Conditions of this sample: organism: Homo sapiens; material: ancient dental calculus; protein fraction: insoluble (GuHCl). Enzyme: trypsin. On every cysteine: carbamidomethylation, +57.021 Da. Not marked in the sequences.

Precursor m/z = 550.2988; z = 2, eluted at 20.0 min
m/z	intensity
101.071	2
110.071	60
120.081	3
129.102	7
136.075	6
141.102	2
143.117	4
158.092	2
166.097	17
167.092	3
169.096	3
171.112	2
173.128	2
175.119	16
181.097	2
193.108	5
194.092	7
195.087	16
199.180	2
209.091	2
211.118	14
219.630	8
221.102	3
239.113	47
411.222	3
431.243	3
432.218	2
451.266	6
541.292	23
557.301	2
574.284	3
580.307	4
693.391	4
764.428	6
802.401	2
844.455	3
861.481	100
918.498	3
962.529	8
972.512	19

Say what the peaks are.
imm H 110.071
imm Y 136.075
internal-PA-CO 141.102
y1-NH3 158.092
internal-PA 169.096
y1 175.119
a2 211.118
b2-H2O 221.102
b2 239.113
internal-PAIE 411.222
y7++ 431.243
y3 451.266
prec-H2O++ 541.292
internal-PAIEY 574.284
y4 580.307
y5 693.391
y6 764.428
y7-NH3 844.455
y7 861.481
y8 962.529

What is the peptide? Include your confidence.
HTPAIEYLR, near certain

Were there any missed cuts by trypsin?
No missed sites.